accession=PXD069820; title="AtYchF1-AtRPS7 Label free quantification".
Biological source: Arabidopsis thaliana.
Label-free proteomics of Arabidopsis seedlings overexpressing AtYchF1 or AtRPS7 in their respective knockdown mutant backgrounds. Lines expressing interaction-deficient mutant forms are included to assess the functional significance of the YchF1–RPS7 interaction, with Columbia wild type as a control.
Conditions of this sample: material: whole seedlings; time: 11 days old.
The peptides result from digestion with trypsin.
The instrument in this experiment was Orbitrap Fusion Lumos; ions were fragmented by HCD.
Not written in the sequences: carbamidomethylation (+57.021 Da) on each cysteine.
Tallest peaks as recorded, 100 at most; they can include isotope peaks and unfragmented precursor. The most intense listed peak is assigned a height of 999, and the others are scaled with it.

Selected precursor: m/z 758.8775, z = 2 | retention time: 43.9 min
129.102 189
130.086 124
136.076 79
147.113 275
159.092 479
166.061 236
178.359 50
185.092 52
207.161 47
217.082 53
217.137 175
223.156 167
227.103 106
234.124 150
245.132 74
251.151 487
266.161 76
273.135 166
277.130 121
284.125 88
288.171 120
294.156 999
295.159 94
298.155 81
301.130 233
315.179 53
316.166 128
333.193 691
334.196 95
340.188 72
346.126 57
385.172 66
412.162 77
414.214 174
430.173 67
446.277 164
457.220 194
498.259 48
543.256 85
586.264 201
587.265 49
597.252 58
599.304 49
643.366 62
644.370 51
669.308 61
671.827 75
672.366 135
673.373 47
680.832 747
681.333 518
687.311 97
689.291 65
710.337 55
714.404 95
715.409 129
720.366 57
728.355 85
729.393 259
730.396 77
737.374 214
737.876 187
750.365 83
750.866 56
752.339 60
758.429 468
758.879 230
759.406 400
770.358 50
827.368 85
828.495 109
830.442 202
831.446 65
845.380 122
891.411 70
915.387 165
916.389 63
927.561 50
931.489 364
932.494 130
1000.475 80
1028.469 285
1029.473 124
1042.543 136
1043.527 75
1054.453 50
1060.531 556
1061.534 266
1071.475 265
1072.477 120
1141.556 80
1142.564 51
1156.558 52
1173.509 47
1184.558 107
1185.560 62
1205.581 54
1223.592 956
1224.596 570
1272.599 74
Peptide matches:
  (+43.01)-IHYETTGPEIWK (prob. 85%)
  another sequence or form (prob. 15%)
Modifications: carbamylation on the N-terminus; Share of listed intensity explained: 65%; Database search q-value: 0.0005; Stretches of unproven order: P8-E9
Peak assignments:
* 129.102 = a(1)
* 130.086 = y(1)-NH3
* 136.076 = Imm-Y
* 147.113 = y(1)
* 159.092 = Imm-W
* 227.103 = int PE
* 266.161 = a(2)
* 273.135 = int HY-CO
* 284.125 = int GPE
* 294.156 = b(2)
* 295.159 = b(2)+i
* 301.130 = int HY
* 316.166 = y(2)-NH3
* 333.193 = y(2)
* 334.196 = y(2)+i
* 340.188 = int PEI
* 385.172 = int TGPE
* 412.162 = int HYE-H2O
* 430.173 = int HYE
* 446.277 = y(3)
* 457.220 = b(3)
* 586.264 = b(4)
* 587.265 = b(4)+i
* 671.827 = y(11)-H2O(2+)
* 672.366 = y(5)
* 673.373 = y(5)+i
* 680.832 = y(11)(2+)
* 681.333 = y(11)(2+)+i
* 687.311 = b(5)
* 729.393 = y(6)
* 730.396 = y(6)+i
* 750.365 = p-NH3(2+)
* 750.866 = p-NH3(2+)+i
* 758.879 = p(2+)
* 827.368 = b(7)-H2O
* 830.442 = y(7)
* 831.446 = y(7)+i
* 845.380 = b(7)
* 931.489 = y(8)
* 932.494 = y(8)+i
* 1060.531 = y(9)
* 1061.534 = y(9)+i
* 1071.475 = b(9)
* 1072.477 = b(9)+i
* 1156.558 = a(10)
* 1184.558 = b(10)
* 1185.560 = b(10)+i
* 1205.581 = y(10)-H2O
* 1223.592 = y(10)
* 1224.596 = y(10)+i